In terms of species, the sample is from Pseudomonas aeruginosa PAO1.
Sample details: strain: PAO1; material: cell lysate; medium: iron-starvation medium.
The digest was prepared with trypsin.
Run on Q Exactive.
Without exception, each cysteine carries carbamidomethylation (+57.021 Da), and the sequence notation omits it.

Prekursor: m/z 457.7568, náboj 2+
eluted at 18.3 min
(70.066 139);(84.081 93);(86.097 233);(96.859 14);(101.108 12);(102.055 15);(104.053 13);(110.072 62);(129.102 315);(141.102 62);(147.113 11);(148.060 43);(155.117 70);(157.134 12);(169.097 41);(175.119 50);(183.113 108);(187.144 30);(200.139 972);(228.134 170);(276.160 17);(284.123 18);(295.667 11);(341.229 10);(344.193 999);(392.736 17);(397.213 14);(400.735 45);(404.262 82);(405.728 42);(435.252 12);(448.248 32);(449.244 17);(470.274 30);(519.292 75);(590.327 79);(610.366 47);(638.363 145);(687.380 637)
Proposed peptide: NLPADKTR (prob. 99%)
Modifications: none | Mass error: +1.0 ppm | Bond coverage: 6 of 7 | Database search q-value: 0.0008 | Organism: Pseudomonas aeruginosa
Peak assignments:
70.066: immonium P
84.081: immonium K-NH3
86.097: immonium L/I
101.108: immonium K
141.102: PA-CO internal
169.097: PA internal
175.119: y1
200.139: a2
228.134: b2
284.123: PAD internal
295.667: y5 2+
344.193: y6 2+
400.735: y7 2+
404.262: y3
449.244: precursor-NH3 2+
519.292: y4
590.327: y5
687.380: y6